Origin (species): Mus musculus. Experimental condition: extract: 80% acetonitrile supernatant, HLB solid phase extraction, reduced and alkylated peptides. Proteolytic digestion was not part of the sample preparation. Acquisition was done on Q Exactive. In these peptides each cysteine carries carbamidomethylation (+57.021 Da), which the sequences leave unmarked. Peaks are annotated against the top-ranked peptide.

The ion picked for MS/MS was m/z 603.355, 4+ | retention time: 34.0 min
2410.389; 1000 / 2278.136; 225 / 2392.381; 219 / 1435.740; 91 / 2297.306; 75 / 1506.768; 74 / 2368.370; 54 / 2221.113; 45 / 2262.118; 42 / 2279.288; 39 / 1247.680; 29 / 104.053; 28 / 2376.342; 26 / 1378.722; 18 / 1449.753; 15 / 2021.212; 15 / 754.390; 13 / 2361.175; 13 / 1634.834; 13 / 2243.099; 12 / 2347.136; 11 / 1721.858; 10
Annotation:
* 2410.389 = precursor
* 2297.306 = y18
* 2279.288 = b18
* 2021.212 = b16
Plausible peptides:
1. IRTLREGDLKRLEKRREEL | 60%
Neutral mass: 2409.391 Da